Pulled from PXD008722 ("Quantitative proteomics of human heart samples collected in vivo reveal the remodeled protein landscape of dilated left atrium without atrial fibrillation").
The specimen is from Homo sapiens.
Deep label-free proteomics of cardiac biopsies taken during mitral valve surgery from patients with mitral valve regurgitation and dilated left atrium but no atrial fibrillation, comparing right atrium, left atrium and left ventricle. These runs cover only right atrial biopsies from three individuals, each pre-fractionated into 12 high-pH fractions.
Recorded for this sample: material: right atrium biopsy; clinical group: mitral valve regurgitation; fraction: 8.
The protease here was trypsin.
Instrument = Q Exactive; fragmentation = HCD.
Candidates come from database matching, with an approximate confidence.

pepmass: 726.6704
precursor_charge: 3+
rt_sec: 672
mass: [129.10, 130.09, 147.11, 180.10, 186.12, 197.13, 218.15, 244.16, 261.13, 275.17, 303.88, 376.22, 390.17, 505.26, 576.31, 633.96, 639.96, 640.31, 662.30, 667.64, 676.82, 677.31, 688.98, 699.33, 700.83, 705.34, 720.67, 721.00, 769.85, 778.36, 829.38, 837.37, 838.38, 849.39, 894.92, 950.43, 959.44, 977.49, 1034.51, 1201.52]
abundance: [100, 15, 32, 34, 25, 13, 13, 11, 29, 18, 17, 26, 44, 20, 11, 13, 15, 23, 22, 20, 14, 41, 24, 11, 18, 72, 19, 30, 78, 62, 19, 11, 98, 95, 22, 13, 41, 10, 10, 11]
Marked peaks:
147.11 → y1
218.15 → y2
275.17 → y3
376.22 → y4
505.26 → y5
677.31 → y7
778.36 → y8
849.39 → y9
977.49 → y10
1034.51 → y11
676.82 → y15(2+)
769.85 → y17(2+)
838.38 → y18(2+)
894.92 → y19(2+)
959.44 → y20(2+)
639.96 → y20(3+)
688.98 → y21(3+)
261.13 → b2
390.17 → b3
640.31 → b5
1201.52 → b12
700.83 → b14(2+)
837.37 → b17(2+)
129.10 → y1-H2O
130.09 → y1-NH3
180.10 → y4-NH3(2+)
829.38 → y18-H2O(2+)
950.43 → y20-H2O(2+)
197.13 → b2-CH4SO
576.31 → b5-CH4SO
705.34 → p-CH4SO(3+)
720.67 → p-H2O(3+)
721.00 → p-NH3(3+)
186.12 → internal-GK
Potential peptides:
* LM[Oxidation]ELHGEGSSSGKATGDETGAK (very strong, 99%)
Mods: oxidation on M2; Monoisotopic mass: 2176.9906 Da; Mass error: -0.6 ppm; Bonds covered: 16 of 21; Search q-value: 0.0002; Protein: Small ribosomal subunit protein eS1 (RPS3A, P61247); Residues: 228-249; Residues whose order the peaks leave open: G6-E7, G8-S11, G16-D17